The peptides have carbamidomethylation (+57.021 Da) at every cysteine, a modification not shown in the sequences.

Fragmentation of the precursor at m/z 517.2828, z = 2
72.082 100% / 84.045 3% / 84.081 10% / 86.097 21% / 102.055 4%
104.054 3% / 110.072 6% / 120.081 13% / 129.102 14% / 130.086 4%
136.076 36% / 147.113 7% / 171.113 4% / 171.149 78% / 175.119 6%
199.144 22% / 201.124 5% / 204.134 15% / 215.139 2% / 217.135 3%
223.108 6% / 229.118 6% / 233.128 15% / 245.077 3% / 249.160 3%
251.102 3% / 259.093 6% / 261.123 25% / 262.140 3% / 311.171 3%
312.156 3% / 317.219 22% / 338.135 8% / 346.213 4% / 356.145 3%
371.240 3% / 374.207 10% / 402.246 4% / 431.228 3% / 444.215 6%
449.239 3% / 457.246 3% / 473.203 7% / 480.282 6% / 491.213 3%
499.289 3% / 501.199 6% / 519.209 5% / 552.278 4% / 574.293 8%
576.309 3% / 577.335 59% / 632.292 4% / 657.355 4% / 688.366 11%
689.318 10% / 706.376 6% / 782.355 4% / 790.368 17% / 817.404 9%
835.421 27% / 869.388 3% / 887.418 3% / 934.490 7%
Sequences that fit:
1. VVEEPYIGK - confident, 99%
Modifications: none
Molecular formula: C48H76N10O15
Monoisotopic mass: 1032.5492 Da
Error: +1.8 ppm
Intensity explained: 78%
Bond coverage: 8 of 8
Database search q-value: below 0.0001
Observed mass: 1032.551 Da
Order taken from the database: none
Ion assignments:
72.082  immonium V
84.045  immonium E-H2O
84.081  immonium K-NH3
86.097  immonium L/I
102.055  immonium E
129.102  y1-H2O
130.086  y1-NH3
136.076  immonium Y
147.113  y1
171.113  internal IG
171.149  a2
199.144  b2
201.124  internal VE-CO
204.134  y2
229.118  internal VE
233.128  internal PY-CO
259.093  internal EE
261.123  internal PY
317.219  y3
338.135  internal EEP-H2O
356.145  internal EEP
374.207  internal PYI
431.228  internal PYIG
480.282  y4
519.209  internal EEPY
577.335  y5
688.366  y6-H2O
706.376  y6
817.404  y7-H2O
835.421  y7
934.490  y8
Probable second peptide in the scan: FPTDGDNLR/2 at m/z 517.75, with y1 175.119, y3 402.246, y5 574.293, y6 689.318, y7 790.368, y8 887.418

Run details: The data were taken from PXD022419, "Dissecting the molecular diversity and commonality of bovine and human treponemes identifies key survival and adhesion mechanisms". Enzymatic digestion was performed using trypsin. Run on Q Exactive.